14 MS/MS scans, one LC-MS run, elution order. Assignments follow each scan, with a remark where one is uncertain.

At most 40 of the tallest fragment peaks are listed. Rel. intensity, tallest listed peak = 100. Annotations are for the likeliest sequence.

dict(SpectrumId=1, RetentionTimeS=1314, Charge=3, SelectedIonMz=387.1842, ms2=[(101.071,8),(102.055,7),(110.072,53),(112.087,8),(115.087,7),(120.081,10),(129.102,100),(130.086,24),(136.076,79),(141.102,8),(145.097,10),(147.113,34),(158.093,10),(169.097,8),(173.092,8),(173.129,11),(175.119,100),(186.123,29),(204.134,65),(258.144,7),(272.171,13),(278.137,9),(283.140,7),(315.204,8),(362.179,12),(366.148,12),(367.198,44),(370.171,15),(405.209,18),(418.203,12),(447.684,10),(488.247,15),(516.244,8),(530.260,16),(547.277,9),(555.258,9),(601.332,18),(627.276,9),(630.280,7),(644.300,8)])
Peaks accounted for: 147.113 = y1 +K; 204.134 = y2 +G; 367.198 = y3 +Y; 530.260 = y4 +Y; 644.300 = y5 +N; 186.123 = b2 +GK; 516.244 = b5 +DSQ; 630.280 = b6 +N; 129.102 = y1-H2O; 130.086 = y1-NH3; 627.276 = y5-NH3; 169.097 = b2-NH3; 283.140 = b3-H2O; 370.171 = b4-H2O; 488.247 = a5; 101.071 = Q immonium; 136.076 = Y immonium
Best candidate: GKDSQNYYGK (high, 99%)

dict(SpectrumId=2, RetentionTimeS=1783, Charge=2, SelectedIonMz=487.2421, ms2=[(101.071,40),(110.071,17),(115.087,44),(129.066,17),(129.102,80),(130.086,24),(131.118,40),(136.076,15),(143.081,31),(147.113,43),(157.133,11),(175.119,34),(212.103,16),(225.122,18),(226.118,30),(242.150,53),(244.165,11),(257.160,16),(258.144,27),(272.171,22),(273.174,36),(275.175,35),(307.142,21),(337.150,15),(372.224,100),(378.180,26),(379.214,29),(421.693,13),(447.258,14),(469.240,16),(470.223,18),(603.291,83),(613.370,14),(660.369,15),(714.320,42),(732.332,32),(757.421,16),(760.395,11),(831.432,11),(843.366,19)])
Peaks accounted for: 147.113 = y1 +K; 307.142 = y2 +C[+57.0215]; 378.180 = y3 +A; 603.291 = y5 +PQ; 732.332 = y6 +E; 242.150 = b2 +LQ; 129.102 = y1-H2O; 130.086 = y1-NH3; 714.320 = y6-H2O; 843.366 = y7-NH3; 421.693 = y7-H2O(2+); 225.122 = b2-NH3; 101.071 = Q immonium
Best candidate: LQEPQAC[+57.0215]K (high, 99%)

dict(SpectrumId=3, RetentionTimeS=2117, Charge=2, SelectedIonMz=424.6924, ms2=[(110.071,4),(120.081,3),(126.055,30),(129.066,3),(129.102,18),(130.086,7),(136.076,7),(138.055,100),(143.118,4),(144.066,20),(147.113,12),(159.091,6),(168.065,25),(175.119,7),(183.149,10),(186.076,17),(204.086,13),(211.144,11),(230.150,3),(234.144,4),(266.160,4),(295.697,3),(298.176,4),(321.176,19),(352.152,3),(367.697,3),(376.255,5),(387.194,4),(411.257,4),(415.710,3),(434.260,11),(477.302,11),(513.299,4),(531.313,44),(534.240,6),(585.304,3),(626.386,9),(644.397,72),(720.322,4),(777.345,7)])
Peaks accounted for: 147.113 = y1 +K; 534.240 = y4 +EEE; 720.322 = y5 +W; 777.345 = y6 +G; 129.066 = b2 +AG; 129.102 = y1-H2O; 130.086 = y1-NH3; 352.152 = y5-NH3(2+); 159.091 = W immonium
Best candidate: AGWEEEK (fairly high, 90%)

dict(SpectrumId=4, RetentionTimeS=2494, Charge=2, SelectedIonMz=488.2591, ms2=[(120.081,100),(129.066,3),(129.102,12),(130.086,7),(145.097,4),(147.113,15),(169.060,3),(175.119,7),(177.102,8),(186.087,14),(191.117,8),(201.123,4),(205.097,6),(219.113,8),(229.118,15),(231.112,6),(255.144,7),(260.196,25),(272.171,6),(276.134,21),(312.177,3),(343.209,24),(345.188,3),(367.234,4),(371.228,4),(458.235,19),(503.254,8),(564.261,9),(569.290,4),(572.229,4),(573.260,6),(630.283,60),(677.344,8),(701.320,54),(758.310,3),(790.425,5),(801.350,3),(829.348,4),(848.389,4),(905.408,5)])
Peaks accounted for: 147.113 = y1 +K; 564.261 = y5; 677.344 = y6 +I; 790.425 = y7 +L; 186.087 = b2 +AN; 129.102 = y1-H2O; 130.086 = y1-NH3; 169.060 = b2-NH3
Best candidate: ANLINTSDK (fairly high, 90%)

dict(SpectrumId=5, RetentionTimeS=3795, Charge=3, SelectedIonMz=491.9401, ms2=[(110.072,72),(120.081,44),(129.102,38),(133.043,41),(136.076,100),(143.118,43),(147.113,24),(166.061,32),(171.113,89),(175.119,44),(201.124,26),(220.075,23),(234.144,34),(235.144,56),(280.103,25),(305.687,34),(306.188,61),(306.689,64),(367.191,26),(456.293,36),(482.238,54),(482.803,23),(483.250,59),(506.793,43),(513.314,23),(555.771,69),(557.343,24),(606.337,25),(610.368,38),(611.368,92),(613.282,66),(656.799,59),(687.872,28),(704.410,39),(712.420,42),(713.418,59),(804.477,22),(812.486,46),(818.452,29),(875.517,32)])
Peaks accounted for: 147.113 = y1 +K; 234.144 = y2 +S; 804.477 = y8; 875.517 = y9 +A; 506.793 = y10(2+) +H; 606.337 = y12(2+) +AQ; 687.872 = y13(2+) +Y; 129.102 = y1-H2O; 235.144 = a2; 110.072 = H immonium; 136.076 = Y immonium
Best candidate: VYAQHAVSTLGISK (high, 99%)

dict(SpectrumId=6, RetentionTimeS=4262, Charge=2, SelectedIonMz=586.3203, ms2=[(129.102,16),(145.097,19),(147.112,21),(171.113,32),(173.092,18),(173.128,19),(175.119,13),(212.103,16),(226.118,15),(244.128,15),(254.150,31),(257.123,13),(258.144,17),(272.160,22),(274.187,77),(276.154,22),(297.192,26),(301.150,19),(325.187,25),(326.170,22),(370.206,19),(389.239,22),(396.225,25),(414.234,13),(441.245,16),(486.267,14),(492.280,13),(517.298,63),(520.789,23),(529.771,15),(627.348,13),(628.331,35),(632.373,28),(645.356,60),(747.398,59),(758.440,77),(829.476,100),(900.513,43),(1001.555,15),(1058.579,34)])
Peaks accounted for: 147.112 = y1 +K; 632.373 = y5; 747.398 = y6 +D; 326.170 = b3 +[-17.0265]-QIT; 129.102 = y1-H2O
Best candidate: [-17.0265]-QITVDSELRK (fairly high, 90%)

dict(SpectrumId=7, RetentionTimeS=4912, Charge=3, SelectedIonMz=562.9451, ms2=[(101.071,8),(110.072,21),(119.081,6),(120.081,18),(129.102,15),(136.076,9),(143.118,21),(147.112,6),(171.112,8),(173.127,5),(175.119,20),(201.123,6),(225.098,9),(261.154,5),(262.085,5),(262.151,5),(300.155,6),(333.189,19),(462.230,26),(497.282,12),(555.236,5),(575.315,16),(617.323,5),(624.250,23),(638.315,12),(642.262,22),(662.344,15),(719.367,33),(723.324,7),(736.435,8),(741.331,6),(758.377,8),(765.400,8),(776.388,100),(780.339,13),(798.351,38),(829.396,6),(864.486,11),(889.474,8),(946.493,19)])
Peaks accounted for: 175.119 = y1 +R; 262.151 = y2 +S; 333.189 = y3 +A; 462.230 = y4 +E; 575.315 = y5 +L; 662.344 = y6 +S; 719.367 = y7 +G; 776.388 = y8 +G; 889.474 = y9 +L; 946.493 = y10 +G; 225.098 = b2 +HS; 555.236 = b5 +SWG; 642.262 = b6 +S; 741.331 = b7 +V; 798.351 = b8 +G; 758.377 = y8-H2O; 624.250 = b6-H2O; 723.324 = b7-H2O; 780.339 = b8-H2O; 143.118 = internal-GL-CO; 171.112 = internal-GL; 173.127 = internal-SL-CO; 201.123 = internal-SL; 110.072 = H immonium
Best candidate: HSSWGSVGLGGSLEASR (high, 99%)

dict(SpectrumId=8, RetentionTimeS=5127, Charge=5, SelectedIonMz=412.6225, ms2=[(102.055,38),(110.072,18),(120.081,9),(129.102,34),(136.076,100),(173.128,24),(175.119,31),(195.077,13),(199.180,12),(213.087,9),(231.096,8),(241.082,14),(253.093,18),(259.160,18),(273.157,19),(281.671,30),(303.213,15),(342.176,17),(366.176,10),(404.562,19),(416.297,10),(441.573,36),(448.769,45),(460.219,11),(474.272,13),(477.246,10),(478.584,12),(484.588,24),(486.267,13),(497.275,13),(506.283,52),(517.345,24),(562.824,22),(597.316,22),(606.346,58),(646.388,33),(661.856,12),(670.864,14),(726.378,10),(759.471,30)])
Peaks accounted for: 175.119 = y1 +R; 303.213 = y2 +K; 416.297 = y3 +L; 517.345 = y4 +T; 646.388 = y5 +E; 759.471 = y6 +L; 448.769 = y7(2+) +H; 506.283 = y8(2+) +D; 562.824 = y9(2+) +L; 606.346 = y10(2+) +S; 404.562 = y10(3+); 670.864 = y11(2+) +E; 497.275 = y8-H2O(2+); 661.856 = y11-H2O(2+); 726.378 = y12-H2O(2+); 213.087 = internal-ET-H2O; 231.096 = internal-ET; 253.093 = internal-DH; 366.176 = internal-LDH; 477.246 = internal-KNAY; 102.055 = E immonium; 110.072 = H immonium; 136.076 = Y immonium
Best candidate: IKNAYEESLDHLETLKR (high, 99%)

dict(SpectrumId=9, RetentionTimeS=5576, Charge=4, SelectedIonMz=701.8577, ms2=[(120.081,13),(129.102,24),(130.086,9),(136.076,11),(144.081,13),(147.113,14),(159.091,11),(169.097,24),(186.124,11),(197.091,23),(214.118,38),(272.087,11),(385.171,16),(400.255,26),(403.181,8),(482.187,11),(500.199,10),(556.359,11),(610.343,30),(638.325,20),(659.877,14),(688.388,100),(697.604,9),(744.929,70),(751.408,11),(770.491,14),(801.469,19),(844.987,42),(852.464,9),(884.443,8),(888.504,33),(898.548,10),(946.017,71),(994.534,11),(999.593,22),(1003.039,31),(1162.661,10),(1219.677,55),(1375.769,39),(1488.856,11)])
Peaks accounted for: 147.113 = y1 +K; 638.325 = b6; 751.408 = b7 +I; 852.464 = b8 +T; 129.102 = y1-H2O; 130.086 = y1-NH3; 697.604 = parent-NH3(4+); 120.081 = F immonium; 159.091 = W immonium
Best candidate: GRPTPEITWSKEEGEFTDKVQIEK (low, 60%); else none of these (low, 40%)

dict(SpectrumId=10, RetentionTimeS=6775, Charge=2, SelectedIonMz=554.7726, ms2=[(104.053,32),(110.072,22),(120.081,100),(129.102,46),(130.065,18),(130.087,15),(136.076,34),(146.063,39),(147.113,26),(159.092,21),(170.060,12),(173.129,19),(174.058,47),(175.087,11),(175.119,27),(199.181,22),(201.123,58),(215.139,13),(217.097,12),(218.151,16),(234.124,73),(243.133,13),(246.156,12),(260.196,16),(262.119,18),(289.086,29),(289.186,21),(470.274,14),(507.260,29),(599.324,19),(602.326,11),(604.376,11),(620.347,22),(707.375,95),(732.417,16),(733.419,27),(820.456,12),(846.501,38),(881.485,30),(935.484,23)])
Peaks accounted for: 147.113 = y1 +K; 218.151 = y2 +A; 289.186 = y3 +A; 507.260 = y5 +SM; 620.347 = y6 +L; 707.375 = y7 +S; 820.456 = y8 +I; 935.484 = y9 +D; 174.058 = b1 +[+42.0106]-M; 289.086 = b2 +D; 129.102 = y1-H2O; 130.087 = y1-NH3; 201.123 = y2-NH3; 602.326 = y6-H2O; 146.063 = a1; 104.053 = M immonium
Best candidate: [+42.0106]-MDISLSMAAK (high, 99%)

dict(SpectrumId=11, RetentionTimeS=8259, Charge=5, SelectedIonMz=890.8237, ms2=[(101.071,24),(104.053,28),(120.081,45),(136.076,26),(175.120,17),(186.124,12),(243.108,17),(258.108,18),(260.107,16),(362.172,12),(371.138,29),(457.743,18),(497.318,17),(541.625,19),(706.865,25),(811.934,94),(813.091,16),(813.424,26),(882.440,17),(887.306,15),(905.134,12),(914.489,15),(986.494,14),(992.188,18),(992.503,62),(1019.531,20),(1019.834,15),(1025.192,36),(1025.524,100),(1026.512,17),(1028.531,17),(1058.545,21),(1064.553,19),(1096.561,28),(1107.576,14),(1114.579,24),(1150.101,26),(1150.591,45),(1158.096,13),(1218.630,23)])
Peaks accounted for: 175.120 = y1 +R; 914.489 = y8; 457.743 = y8(2+); 706.865 = y13(2+); 811.934 = y15(2+) +PL; 541.625 = y15(3+); 1028.531 = y19(2+); 1114.579 = y21(2+) +TA; 1150.101 = y22(2+) +A; 1218.630 = y23(2+) +H; 1025.192 = y28(3+); 1025.524 = y9-H2O; 1026.512 = y9-NH3; 882.440 = y17-NH3(2+); 1019.531 = y19-H2O(2+); 371.138 = b3-H2O; 887.306 = b8-H2O; 243.108 = internal-QN; 258.108 = internal-QE; 260.107 = internal-MQ; 362.172 = internal-VFD; 101.071 = Q immonium; 104.053 = M immonium; 120.081 = F immonium; 136.076 = Y immonium
Best candidate: EMQENDASMQNVVFDYLHATAFQGTPLAQAVEGPSENVRR (low, 60%); else none of these (low, 40%)

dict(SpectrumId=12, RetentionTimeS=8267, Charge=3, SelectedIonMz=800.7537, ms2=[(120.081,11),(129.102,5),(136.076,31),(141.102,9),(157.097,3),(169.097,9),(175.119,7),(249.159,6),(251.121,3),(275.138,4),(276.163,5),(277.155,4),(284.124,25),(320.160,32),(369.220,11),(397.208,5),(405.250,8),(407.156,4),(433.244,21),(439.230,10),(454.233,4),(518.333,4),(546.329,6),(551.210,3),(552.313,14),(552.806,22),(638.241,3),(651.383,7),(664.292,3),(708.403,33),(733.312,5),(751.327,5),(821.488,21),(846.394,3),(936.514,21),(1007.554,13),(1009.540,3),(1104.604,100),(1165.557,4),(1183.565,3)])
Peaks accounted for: 175.119 = y1 +R; 276.163 = y2 +T; 439.230 = y3 +Y; 552.313 = y4 +L; 651.383 = y5 +V; 708.403 = y6 +G; 821.488 = y7 +L; 936.514 = y8 +D; 1007.554 = y9 +A; 1104.604 = y10 +P; 552.806 = y10(2+); 157.097 = b2 +GV; 320.160 = b3 +Y; 433.244 = b4 +I; 546.329 = b5 +I; 1183.565 = b12; 1165.557 = b12-H2O; 129.102 = a2; 405.250 = a4; 518.333 = a5; 141.102 = internal-PA-CO; 169.097 = internal-PA; 249.159 = internal-YI-CO; 277.155 = internal-YI; 284.124 = internal-PAD; 397.208 = internal-IPAD; 407.156 = internal-SGFD; 454.233 = internal-PADLG; 120.081 = F immonium; 136.076 = Y immonium
Best candidate: GVYIIGSSGFDSIPADLGVLYTR (high, 99%)

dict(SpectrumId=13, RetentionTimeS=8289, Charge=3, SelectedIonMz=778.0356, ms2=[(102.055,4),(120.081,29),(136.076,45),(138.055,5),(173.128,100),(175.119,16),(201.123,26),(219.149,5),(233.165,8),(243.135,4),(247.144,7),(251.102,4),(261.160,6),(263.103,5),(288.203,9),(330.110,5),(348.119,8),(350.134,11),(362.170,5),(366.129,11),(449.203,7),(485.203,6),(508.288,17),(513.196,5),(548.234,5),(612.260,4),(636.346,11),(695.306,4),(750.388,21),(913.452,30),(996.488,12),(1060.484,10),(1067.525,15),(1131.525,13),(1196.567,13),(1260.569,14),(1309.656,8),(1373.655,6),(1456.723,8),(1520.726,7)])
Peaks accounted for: 175.119 = y1 +R; 288.203 = y2 +I; 508.288 = y4 +GY; 636.346 = y5 +Q; 750.388 = y6 +N; 913.452 = y7 +Y; 1060.484 = y8 +M[+15.9949]; 1131.525 = y9 +A; 1260.569 = y10 +E; 1373.655 = y11 +L; 1520.726 = y12 +F; 201.123 = b2 +SI; 996.488 = y8-CH4SO; 1067.525 = y9-CH4SO; 1196.567 = y10-CH4SO; 1309.656 = y11-CH4SO; 1456.723 = y12-CH4SO; 548.234 = b5-H2O; 695.306 = b6-H2O; 173.128 = a2; 219.149 = internal-FV-CO; 233.165 = internal-FL-CO; 243.135 = internal-LE; 247.144 = internal-FV; 251.102 = internal-YS; 261.160 = internal-FL; 263.103 = internal-DF; 348.119 = internal-YSD-H2O; 350.134 = internal-SDF; 362.170 = internal-DFV; 366.129 = internal-YSD; 449.203 = internal-SDFV; 513.196 = internal-YSDF; 102.055 = E immonium; 120.081 = F immonium; 136.076 = Y immonium
Best candidate: SIYSDFVFLEAM[+15.9949]YNQGYIR (high, 99%)

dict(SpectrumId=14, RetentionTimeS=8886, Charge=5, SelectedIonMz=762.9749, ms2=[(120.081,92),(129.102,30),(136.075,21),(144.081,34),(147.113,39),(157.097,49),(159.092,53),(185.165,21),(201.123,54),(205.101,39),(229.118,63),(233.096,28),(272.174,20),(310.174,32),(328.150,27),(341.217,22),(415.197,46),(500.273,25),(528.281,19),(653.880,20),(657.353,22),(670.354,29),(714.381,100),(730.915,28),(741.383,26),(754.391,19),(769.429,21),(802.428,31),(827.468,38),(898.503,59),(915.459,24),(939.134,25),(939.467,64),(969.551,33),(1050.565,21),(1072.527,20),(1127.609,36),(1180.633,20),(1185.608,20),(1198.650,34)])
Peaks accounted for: 147.113 = y1 +K; 802.428 = y8; 157.097 = b2 +VG; 129.102 = a2
Best candidate: VGSVQELSELSETVLETLHDAMHETLC[+57.0215]PGVTDVSK (low, 60%); else none of these (low, 40%)
Probably mixed in: VEWIAAVTFAAGTAALGYLAYK, 3+, precursor 762.74. Ions: 229.118 = b2; 310.174 = y2; 415.197 = b3; 528.281 = b4; 670.354 = b6; 714.381 = y6; 769.429 = b7; 827.468 = y7; 898.503 = y8; 1127.609 = y11; 1198.650 = y12

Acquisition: Taxonomy: Mus musculus. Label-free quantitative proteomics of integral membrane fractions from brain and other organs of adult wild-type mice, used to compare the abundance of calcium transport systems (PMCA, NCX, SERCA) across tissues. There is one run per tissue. Proteins were subjected to digestion with trypsin.